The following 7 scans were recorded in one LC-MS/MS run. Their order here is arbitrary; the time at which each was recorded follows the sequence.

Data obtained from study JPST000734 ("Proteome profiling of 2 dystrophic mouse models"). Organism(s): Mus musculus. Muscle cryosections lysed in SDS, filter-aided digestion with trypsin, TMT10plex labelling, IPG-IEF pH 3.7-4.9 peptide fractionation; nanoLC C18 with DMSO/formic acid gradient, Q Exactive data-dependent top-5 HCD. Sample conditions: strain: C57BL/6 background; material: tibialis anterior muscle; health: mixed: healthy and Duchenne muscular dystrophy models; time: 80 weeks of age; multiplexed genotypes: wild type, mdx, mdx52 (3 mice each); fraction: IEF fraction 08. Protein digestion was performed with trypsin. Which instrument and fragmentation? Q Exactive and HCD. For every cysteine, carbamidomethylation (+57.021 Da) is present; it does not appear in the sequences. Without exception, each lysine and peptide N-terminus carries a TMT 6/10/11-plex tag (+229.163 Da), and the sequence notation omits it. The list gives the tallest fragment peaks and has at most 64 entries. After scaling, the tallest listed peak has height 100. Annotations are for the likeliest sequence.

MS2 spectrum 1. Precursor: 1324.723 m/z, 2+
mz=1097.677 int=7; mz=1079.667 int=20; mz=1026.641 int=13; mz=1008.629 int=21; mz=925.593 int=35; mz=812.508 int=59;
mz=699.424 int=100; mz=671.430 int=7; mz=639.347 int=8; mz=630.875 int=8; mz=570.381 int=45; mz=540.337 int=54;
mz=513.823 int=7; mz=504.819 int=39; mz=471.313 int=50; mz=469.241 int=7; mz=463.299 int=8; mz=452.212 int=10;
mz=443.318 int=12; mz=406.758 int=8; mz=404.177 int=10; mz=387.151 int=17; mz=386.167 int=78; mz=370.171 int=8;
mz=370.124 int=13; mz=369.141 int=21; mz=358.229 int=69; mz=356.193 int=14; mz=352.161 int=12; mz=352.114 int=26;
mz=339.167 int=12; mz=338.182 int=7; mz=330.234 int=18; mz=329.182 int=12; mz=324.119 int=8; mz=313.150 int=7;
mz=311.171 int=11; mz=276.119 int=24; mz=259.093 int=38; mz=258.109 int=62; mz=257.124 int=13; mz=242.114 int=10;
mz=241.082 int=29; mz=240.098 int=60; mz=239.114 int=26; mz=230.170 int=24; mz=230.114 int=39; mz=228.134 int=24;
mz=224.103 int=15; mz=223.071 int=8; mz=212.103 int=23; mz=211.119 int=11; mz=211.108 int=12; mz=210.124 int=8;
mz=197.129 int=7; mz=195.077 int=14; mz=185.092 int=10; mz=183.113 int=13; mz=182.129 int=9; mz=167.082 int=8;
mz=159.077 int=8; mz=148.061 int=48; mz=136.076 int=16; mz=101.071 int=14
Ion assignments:
m/z 148.061: y1 +E
m/z 276.119: y2 +Q
m/z 404.177: y3 +Q
m/z 358.229: b1 +Q
m/z 471.313: b2 +I
m/z 570.381: b3 +V
m/z 699.424: b4 +E
m/z 812.508: b5 +I
m/z 925.593: b6 +L
m/z 1026.641: b7 +T
m/z 1097.677: b8 +A
m/z 258.109: y2-H2O
m/z 259.093: y2-NH3
m/z 386.167: y3-H2O
m/z 387.151: y3-NH3
m/z 1008.629: b7-H2O
m/z 1079.667: b8-H2O
m/z 330.234: a1
m/z 443.318: a2
m/z 671.430: a4
m/z 159.077: int AS
m/z 212.103: int TQ-H2O
m/z 228.134: int QV
m/z 230.114: int TQ
m/z 257.124: int QQ
m/z 311.171: int TQV-H2O
m/z 329.182: int TQV
m/z 356.193: int QVQ
m/z 101.071: imm(Q)
m/z 136.076: imm(Y)
m/z 230.170: tag ion
Top candidate: QIVEILTAYASAVGIGTTQVQQE, very high
Eluted at 61.5 min

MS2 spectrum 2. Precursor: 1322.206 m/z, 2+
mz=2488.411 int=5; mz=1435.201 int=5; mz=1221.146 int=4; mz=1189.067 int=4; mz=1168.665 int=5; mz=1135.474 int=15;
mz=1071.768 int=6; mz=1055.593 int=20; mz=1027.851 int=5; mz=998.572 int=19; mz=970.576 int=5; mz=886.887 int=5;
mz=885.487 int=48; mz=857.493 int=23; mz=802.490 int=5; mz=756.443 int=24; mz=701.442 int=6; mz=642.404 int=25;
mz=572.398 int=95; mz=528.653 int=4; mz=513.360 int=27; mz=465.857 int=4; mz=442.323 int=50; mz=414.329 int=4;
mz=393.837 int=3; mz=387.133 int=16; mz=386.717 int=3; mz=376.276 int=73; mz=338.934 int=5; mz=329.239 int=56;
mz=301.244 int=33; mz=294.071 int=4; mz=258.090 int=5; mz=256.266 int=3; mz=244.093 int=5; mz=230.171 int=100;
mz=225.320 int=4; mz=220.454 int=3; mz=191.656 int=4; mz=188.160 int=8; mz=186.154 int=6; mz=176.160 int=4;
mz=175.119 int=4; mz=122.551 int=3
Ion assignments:
m/z 376.276: y1 +K
m/z 572.398: y3 +PV
m/z 701.442: y4 +E
m/z 802.490: y5 +T
m/z 329.239: b1 +V
m/z 442.323: b2 +L
m/z 513.360: b3 +A
m/z 642.404: b4 +E
m/z 756.443: b5 +N
m/z 885.487: b6 +E
m/z 998.572: b7 +I
m/z 1055.593: b8 +G
m/z 301.244: a1
m/z 414.329: a2
m/z 857.493: a6
m/z 970.576: a7
m/z 244.093: int EN
m/z 258.090: int PC
m/z 387.133: int EPC
m/z 230.171: tag ion
Top candidate: VLAENEIGIGEPCETTEPVK, very high
Eluted at 50.3 min

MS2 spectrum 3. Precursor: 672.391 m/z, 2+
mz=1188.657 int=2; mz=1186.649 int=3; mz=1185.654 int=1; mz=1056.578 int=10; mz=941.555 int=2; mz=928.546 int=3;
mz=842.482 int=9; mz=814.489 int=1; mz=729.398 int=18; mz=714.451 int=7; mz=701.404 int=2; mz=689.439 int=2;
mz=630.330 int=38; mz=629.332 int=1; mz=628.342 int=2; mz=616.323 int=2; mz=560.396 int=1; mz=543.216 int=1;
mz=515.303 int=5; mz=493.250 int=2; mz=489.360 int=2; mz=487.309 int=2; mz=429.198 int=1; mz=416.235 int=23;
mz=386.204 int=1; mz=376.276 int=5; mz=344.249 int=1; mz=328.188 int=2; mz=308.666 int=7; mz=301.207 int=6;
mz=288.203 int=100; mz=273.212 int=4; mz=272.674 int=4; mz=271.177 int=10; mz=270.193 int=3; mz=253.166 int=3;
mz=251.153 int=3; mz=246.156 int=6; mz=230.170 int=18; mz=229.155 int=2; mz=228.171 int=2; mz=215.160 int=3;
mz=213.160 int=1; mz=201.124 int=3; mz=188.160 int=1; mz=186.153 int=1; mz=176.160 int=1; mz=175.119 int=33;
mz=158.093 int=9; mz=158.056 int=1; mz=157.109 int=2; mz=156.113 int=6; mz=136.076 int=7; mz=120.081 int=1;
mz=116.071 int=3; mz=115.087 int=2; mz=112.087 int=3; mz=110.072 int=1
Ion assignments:
m/z 175.119: y1 +R
m/z 288.203: y2 +L
m/z 714.451: y6
m/z 928.546: y8 +VD
m/z 301.207: b1 +A
m/z 416.235: b2 +D
m/z 515.303: b3 +V
m/z 630.330: b4 +D
m/z 729.398: b5 +V
m/z 842.482: b6 +I
m/z 941.555: b7 +V
m/z 1056.578: b8 +D
m/z 157.109: y1-H2O
m/z 158.093: y1-NH3
m/z 270.193: y2-H2O
m/z 271.177: y2-NH3
m/z 386.204: y3-NH3
m/z 273.212: a1
m/z 487.309: a3
m/z 701.404: a5
m/z 814.489: a6
m/z 213.160: int VI
m/z 328.188: int DVI
m/z 429.198: int DVDV
m/z 112.087: imm(R-NH3)
m/z 230.170: tag ion
Top candidate: ADVDVIVDLR, very high
Eluted at 52.2 min

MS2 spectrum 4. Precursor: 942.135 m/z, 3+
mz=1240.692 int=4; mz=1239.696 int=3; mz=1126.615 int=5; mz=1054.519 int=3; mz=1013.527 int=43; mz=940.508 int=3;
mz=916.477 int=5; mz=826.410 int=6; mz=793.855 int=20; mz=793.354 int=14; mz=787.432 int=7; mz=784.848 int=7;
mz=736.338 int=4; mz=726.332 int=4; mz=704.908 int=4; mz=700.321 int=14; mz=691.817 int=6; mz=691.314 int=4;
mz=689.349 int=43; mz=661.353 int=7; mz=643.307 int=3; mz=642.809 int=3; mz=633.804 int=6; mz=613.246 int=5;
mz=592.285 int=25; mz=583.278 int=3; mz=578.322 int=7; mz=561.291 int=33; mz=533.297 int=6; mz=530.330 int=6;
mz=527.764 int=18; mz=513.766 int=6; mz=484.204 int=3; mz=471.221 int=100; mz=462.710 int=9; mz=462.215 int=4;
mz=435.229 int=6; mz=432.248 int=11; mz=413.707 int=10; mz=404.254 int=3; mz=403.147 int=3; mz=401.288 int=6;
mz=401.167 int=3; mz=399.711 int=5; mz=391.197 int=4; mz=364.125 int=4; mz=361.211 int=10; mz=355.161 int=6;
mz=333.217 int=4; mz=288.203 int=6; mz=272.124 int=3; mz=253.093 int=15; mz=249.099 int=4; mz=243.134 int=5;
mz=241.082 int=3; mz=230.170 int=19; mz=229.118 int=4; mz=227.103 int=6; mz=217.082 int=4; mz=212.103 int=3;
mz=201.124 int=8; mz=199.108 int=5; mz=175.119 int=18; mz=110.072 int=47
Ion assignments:
m/z 175.119: y1 +R
m/z 288.203: y2 +I
m/z 401.288: y3 +I
m/z 530.330: y4 +E
m/z 787.432: y6 +QE
m/z 916.477: y7 +E
m/z 1013.527: y8 +P
m/z 1126.615: y9 +L
m/z 1239.696: y10 +L
m/z 361.211: b1 +M
m/z 432.248: b2 +A
m/z 561.291: b3 +E
m/z 689.349: b4 +Q
m/z 826.410: b5 +H
m/z 413.707: b5 2+
m/z 471.221: b6 2+ +D
m/z 1054.519: b7 +L
m/z 527.764: b7 2+
m/z 592.285: b8 2+ +E
m/z 642.809: b9 2+ +T
m/z 700.321: b10 2+ +D
m/z 793.354: b12 2+ +AD
m/z 462.215: b6-H2O 2+
m/z 462.710: b6-NH3 2+
m/z 583.278: b8-H2O 2+
m/z 633.804: b9-H2O 2+
m/z 691.314: b10-H2O 2+
m/z 784.848: b12-NH3 2+
m/z 333.217: a1
m/z 404.254: a2
m/z 533.297: a3
m/z 661.353: a4
m/z 199.108: int PE-CO
m/z 201.124: int DL-CO
m/z 217.082: int TD
m/z 227.103: int PE
m/z 229.118: int DL
m/z 243.134: int LE
m/z 253.093: int HD
m/z 355.161: int PEQ
m/z 403.147: int TDAD
m/z 484.204: int PEQE
m/z 613.246: int PEQEE
m/z 726.332: int PEQEEI
m/z 110.072: imm(H)
m/z 230.170: tag ion
m/z 643.307: b9 2+ 13C
m/z 691.817: b10-H2O 2+ 13C
m/z 793.855: b12 2+ 13C
m/z 1240.692: y10 13C
Top candidate: MAEQHDLETDADLLPEQEEIIR, very high
Eluted at 50.0 min

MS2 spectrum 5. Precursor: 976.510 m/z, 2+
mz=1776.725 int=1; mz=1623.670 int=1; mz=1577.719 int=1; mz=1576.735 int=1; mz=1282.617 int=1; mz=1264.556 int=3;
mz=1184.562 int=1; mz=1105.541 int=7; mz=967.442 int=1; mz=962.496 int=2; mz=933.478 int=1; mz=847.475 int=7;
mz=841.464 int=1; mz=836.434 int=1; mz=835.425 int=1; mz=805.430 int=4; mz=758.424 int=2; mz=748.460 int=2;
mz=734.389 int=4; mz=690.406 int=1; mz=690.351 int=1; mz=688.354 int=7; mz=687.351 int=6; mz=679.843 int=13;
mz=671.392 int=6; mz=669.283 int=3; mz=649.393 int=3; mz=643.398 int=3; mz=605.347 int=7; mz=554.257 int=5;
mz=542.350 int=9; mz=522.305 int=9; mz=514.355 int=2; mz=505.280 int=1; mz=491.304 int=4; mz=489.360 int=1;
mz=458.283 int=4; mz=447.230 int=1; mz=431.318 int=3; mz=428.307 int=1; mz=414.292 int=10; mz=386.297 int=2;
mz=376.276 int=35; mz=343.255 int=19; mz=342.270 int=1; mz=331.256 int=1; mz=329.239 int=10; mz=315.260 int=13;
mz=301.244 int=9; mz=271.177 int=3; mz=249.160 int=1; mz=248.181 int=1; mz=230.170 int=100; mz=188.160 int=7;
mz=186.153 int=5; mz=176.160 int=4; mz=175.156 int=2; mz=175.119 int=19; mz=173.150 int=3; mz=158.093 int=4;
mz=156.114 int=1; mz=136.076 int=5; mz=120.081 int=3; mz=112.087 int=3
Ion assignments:
m/z 376.276: y1 +K
m/z 491.304: y2 +D
m/z 605.347: y3 +N
m/z 734.389: y4 +E
m/z 847.475: y5 +I
m/z 962.496: y6 +D
m/z 343.255: b1 +L
m/z 414.292: b2 +A
m/z 542.350: b3 +Q
m/z 671.392: b4 +E
m/z 758.424: b5 +S
m/z 1105.541: b8 +TMD
m/z 1576.735: b12
m/z 841.464: b6-H2O
m/z 315.260: a1
m/z 386.297: a2
m/z 514.355: a3
m/z 643.398: a4
m/z 230.170: tag ion
Top candidate: LAQESTMDIENDK, very high
Eluted at 41.7 min

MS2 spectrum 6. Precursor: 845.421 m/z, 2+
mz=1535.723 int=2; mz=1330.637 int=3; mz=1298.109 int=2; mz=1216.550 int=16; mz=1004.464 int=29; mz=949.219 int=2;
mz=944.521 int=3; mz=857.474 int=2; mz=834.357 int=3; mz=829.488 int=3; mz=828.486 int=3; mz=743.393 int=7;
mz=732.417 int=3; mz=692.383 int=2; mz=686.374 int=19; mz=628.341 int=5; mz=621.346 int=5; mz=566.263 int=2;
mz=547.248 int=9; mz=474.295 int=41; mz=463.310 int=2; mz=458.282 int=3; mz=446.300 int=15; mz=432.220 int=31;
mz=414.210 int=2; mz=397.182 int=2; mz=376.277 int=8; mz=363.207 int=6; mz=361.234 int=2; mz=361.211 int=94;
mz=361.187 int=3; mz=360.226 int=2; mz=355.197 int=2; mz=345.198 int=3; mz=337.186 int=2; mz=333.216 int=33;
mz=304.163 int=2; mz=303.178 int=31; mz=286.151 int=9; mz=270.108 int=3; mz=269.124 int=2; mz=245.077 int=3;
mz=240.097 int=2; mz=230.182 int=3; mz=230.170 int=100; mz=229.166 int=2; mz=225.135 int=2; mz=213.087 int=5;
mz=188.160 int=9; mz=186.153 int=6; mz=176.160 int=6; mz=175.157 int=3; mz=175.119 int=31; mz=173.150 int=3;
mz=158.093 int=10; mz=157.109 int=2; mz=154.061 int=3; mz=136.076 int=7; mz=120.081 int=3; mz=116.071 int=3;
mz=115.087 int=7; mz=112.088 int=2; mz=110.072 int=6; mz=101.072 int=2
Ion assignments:
m/z 175.119: y1 +R
m/z 303.178: y2 +Q
m/z 432.220: y3 +E
m/z 547.248: y4 +D
m/z 834.357: y7 +SAE
m/z 1004.464: y9 +GL
m/z 1216.550: y11 +PD
m/z 361.211: b1 +M
m/z 474.295: b2 +L
m/z 686.374: b4 +PD
m/z 743.393: b5 +G
m/z 157.109: y1-H2O
m/z 158.093: y1-NH3
m/z 286.151: y2-NH3
m/z 414.210: y3-H2O
m/z 333.216: a1
m/z 446.300: a2
m/z 213.087: int PD
m/z 245.077: int ED
m/z 270.108: int PDG
m/z 101.072: imm(Q)
m/z 112.088: imm(R-NH3)
m/z 230.170: tag ion
Top candidate: MLPDGLSAEDEQR, very high
Eluted at 43.5 min

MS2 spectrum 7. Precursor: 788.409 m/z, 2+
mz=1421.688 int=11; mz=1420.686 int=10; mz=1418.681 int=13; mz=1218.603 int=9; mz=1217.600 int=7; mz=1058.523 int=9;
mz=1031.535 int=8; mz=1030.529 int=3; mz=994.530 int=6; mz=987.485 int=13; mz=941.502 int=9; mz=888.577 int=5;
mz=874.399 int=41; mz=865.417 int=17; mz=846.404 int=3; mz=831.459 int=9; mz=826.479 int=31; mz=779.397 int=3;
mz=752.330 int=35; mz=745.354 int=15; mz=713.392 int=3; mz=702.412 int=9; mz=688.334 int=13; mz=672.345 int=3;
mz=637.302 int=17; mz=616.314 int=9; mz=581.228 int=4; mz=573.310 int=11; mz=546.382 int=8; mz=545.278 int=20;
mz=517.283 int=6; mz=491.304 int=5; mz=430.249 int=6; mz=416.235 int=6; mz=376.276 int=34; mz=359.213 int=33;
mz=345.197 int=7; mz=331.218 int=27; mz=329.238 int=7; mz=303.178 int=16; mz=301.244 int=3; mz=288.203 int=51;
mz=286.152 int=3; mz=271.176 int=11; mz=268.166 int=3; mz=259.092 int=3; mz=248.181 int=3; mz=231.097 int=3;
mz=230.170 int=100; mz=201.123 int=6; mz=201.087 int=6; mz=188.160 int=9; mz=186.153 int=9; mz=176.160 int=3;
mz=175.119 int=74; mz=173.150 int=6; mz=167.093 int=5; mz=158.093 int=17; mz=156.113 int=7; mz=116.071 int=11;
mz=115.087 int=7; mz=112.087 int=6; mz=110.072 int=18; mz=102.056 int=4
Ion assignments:
m/z 175.119: y1 +R
m/z 288.203: y2 +L
m/z 702.412: y6
m/z 831.459: y7 +E
m/z 1031.535: y9 +AE
m/z 1217.600: y11 +GE
m/z 359.213: b1 +E
m/z 416.235: b2 +G
m/z 545.278: b3 +E
m/z 616.314: b4 +A
m/z 745.354: b5 +E
m/z 874.399: b6 +E
m/z 987.485: b7 +L
m/z 1058.523: b8 +A
m/z 158.093: y1-NH3
m/z 271.176: y2-NH3
m/z 331.218: a1
m/z 517.283: a3
m/z 846.404: a6
m/z 1030.529: a8
m/z 779.397: prec-H2O 2+
m/z 201.087: int EA
m/z 231.097: int TE
m/z 259.092: int EE
m/z 102.056: imm(E)
m/z 112.087: imm(R-NH3)
m/z 230.170: tag ion
m/z 1218.603: y11 13C
Top candidate: EGEAEELATELR, very high
Eluted at 43.9 min